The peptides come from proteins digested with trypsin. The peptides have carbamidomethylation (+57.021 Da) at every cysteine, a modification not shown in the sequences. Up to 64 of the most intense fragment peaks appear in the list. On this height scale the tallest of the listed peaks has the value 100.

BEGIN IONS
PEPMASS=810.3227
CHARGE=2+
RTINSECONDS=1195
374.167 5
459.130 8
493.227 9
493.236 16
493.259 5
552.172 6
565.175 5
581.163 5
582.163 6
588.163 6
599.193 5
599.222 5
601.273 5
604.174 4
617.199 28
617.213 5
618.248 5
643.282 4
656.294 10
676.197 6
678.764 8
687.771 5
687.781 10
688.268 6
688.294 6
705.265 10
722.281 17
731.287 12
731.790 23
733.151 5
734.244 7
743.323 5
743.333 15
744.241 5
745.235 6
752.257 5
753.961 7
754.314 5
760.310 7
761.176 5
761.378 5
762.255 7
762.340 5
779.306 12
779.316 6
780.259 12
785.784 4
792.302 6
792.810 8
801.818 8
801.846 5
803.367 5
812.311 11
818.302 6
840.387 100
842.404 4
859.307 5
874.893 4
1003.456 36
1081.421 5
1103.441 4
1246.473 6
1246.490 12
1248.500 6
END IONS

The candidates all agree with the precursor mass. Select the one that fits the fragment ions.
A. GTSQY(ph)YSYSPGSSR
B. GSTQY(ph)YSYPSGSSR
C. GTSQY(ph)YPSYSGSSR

The answer is C, GTSQY(ph)YPSYSGSSR. b and y ion matches: 8 for A, 8 for B and 11 for C.

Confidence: 99%
Fragment matches: 374.167: b4, 459.130: internal SQY(ph), 493.227: y9-H2O(2+), 493.236: y5, 617.199: b5, 656.294: y6, 678.764: y11-H2O(2+), 687.771: y11(2+), 688.268: y11(2+) isotope, 722.281: y12-H2O(2+), 731.287: y12(2+), 743.333: y7, 762.255: b6-H2O, 780.259: b6, 840.387: y8, 859.307: b7-H2O, 1003.456: y9, 1246.473: y10